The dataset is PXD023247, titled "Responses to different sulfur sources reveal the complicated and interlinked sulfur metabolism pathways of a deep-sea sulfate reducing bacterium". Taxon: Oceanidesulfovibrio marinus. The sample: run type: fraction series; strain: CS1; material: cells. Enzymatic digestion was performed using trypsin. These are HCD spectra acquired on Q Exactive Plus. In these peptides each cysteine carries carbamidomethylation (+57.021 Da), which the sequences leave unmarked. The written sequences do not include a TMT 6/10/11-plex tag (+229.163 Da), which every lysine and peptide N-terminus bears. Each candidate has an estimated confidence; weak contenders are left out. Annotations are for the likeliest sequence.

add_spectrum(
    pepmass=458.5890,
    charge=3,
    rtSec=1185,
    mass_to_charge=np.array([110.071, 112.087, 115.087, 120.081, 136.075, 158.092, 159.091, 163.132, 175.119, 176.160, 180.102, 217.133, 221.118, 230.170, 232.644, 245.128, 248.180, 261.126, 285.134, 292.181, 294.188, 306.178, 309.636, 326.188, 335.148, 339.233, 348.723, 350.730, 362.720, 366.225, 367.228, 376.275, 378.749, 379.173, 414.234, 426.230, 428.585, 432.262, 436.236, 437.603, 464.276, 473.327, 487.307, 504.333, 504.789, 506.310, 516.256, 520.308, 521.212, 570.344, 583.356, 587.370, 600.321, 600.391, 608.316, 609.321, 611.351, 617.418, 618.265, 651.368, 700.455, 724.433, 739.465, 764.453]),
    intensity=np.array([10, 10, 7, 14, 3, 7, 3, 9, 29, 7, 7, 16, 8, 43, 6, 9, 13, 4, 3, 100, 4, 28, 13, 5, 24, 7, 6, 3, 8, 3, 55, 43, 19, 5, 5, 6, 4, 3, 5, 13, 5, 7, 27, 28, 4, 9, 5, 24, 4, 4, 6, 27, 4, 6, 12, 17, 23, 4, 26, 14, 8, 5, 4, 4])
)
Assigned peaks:
175.119	y1
335.148	y2
521.212	y4
618.265	y5
309.636	y5^2
516.256	y9^2
487.307	b3
600.391	b4
378.749	b5^2
520.308	b8^2
600.321	b9^2
158.092	y1-NH3
379.173	y6-NH3^2
739.465	b5-NH3
112.087	imm. R-NH3
230.170	whole tag
What it could be:
#1 LGSLRPGECR: secure, 99%
Chemical formula: C54[13C]4H101N18[15N]O17S | Matched intensity: 29% | Backbone bonds with an ion: 7 of 9 | Observed mass: 1372.745 Da | Stretches of unproven order: G2-S3, G7-E8
Likely also present: HPFIM(ox)QK/3 at m/z 458.94, with y1 376.275, y2 504.333, b3 611.351, y3 651.368, b4 724.433, y4 764.453